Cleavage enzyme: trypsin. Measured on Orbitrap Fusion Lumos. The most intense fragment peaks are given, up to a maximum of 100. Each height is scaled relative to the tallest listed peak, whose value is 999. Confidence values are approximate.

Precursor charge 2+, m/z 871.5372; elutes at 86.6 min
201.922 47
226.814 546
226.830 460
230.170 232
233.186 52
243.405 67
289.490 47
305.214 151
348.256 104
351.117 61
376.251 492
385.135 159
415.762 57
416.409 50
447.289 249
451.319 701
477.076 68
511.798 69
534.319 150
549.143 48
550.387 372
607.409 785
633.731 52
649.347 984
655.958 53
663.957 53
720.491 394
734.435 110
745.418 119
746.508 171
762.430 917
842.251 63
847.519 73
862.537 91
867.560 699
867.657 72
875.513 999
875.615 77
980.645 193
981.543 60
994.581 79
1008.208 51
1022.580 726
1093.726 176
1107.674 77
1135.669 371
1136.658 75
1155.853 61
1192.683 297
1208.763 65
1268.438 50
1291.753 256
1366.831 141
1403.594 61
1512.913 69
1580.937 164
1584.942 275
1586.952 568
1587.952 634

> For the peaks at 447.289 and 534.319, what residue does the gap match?
The interval measures 87.030 and matches serine (S), residue mass 87.032.

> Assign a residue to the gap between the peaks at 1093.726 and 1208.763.
Subtraction gives 115.037, which matches the residue mass of aspartate (D) (115.027).

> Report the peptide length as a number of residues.
Its length is 11 residues.

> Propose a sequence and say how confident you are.
(tmtpro)-AASDLIFLGVK(tmtpro)
Probability: 99%

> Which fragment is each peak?
intact tag at 305.214; a1 at 348.256; b1 at 376.251; b2 at 447.289; y1 at 451.319; b3 at 534.319; y2 at 550.387; y3 at 607.409; b4 at 649.347; y4 at 720.491; a5 at 734.435; b5 at 762.430; a6 at 847.519; parent-H2O++ at 862.537; y5 at 867.560; b6 at 875.513; y6 at 980.645; a7 at 994.581; b7 at 1022.580; y7 at 1093.726; a8 at 1107.674; b8 at 1135.669; b9 at 1192.683; y8 at 1208.763; b10 at 1291.753; y10 at 1366.831

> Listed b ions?
b1, b2, b3, b4, b5, b6, b7, b8, b9 and b10.

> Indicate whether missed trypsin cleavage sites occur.
The peptide contains none.